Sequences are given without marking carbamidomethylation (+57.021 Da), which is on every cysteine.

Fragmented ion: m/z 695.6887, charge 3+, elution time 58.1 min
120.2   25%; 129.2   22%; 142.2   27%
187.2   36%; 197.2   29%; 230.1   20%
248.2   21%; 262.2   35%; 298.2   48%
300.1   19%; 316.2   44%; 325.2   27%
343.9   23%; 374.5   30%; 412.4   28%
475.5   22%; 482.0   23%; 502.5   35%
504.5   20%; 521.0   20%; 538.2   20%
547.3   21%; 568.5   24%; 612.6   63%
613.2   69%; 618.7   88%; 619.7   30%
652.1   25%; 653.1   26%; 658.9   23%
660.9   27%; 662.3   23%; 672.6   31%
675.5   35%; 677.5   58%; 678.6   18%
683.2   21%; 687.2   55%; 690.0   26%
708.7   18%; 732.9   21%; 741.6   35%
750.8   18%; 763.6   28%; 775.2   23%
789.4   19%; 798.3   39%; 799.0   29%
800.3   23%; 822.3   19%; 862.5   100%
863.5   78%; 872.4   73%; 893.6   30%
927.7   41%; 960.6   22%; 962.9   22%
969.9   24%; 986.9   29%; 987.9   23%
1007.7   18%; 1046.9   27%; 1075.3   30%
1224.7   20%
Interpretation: LTQFNEQTYDGLKTAIDK
Certainty: 99%
Chemical formula: C92H145N23O32
Precursor mass error: +0.8 ppm
Explained intensity: 27%
Bond coverage: 10 of 17
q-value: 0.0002
Protein: Peptidase S41 (BK022_26465, A0A1S1NZK6)
Location: 206-223
Organism: Methylorubrum extorquens
Precursor neutral mass: 2084.044 Da
Marked peaks:
ion	m/z
immonium F	120.2
a_2	187.2
b_2-H2O	197.2
y_2	262.2
b_3-H2O	325.2
y_5	547.3
y_11++	613.2
y_6	675.5
parent-H2O+++	690.0
y_13++	741.6
y_14++	798.3
y_15++	872.4
y_9	960.6
b_17++	969.9
y_17++	986.9
y_11	1224.7

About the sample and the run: Material from Methylorubrum extorquens PA1 was analysed. Sample details: strain: PA1; material: bacterial cells; setting: in planta (Arabidopsis thaliana phyllosphere). Enzyme: trypsin. MS/MS on Orbitrap Fusion, fragmentation by HCD. Fragment masses are of low resolution, good to about 0.5 m/z.